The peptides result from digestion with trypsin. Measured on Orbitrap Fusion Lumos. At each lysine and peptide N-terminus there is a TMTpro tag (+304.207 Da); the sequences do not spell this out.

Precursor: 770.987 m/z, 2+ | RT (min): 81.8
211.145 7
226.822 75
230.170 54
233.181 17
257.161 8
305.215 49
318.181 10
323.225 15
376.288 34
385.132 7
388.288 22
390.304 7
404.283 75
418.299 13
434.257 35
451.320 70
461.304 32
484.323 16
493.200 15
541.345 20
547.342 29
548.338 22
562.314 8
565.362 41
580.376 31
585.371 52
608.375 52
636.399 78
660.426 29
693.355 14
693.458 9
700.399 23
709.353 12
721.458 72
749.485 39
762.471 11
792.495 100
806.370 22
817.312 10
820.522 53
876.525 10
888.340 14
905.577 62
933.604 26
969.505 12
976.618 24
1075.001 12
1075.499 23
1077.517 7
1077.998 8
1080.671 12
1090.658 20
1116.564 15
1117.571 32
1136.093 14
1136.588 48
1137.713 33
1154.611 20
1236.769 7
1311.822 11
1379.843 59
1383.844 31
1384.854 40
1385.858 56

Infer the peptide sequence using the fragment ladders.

The neutral mass of the precursor (m/z 770.987, 2+) is 1539.959 Da.

y ladder as read from the C-terminus, with water plus a proton (19.018) as the base:
y1 451.320: +432.302 = K(+304.21)
y2 565.362: +114.042 = N
y3 636.399: +71.037 = A
y4 749.485: +113.086 = L/I
y5 820.522: +71.037 = A
y6 933.604: +113.082 = L/I
y7 1080.671: +147.067 = F
Last y ion to whole peptide (MH+): 460.30 = tentatively R, or G + V, after taking off the terminal +304.21, order unknown

Start at 1.007 (a proton) and follow the b series from the N-terminus:
b1 404.283: +403.276 = V with the terminal +304.21
b2 461.304: +57.021 = G
b3 608.375: +147.071 = F
b4 721.458: +113.083 = L/I
b5 792.495: +71.037 = A
b6 905.577: +113.082 = L/I
b7 976.618: +71.041 = A
b8 1090.658: +114.040 = N
Gap between the last b ion and the whole peptide (MH+, less water): 432.30 = K(+304.21)

Assigned peptide VGFLAIANK, theoretical mass 1539.963 Da. These steps cannot tell L from I.

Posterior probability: 99%
What each peak is: b5 = 792.495; y3 = 636.399; b1 = 404.283; b4 = 721.458; y1 = 451.320; b6 = 905.577; y5 = 820.522; b3 = 608.375; intact tag = 305.215; y2 = 565.362; y4 = 749.485; a1 = 376.288; b2 = 461.304; a3 = 580.376; y6 = 933.604; b7 = 976.618; y2-NH3 = 548.338; b8 = 1090.658; y7 = 1080.671; precursor-NH3++ = 762.471; int(GFL) = 318.181; a4 = 693.458